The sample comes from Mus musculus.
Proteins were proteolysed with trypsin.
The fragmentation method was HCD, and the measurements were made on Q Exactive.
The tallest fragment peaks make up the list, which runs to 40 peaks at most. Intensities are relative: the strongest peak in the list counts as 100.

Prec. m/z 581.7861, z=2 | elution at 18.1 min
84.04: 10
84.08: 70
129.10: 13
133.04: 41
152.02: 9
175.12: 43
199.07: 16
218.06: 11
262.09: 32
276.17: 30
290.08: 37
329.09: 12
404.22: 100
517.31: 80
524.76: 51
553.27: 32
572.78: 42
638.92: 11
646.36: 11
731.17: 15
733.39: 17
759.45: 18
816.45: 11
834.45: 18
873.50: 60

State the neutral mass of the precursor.
M = (m/z − 1.00728) × 2 = 1161.558 Da.

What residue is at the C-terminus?
R, that is, arginine.

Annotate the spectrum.
175.12 is y1, 276.17 is y2, 404.22 is y3, 517.31 is y4, 759.45 is y5, 873.50 is y6, 290.08 is b2, 133.04 is a1, 262.09 is a2, 572.78 is precursor-H2O^2+, 84.04 is Imm-E-H2O

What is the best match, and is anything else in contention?
C[Carbamidomethyl]ENK[GG]IQTR (0.99)

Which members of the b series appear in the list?
b2.

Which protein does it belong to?
Pre-mRNA-processing-splicing factor 8 (Prpf8, Q99PV0), residues 1291 to 1298.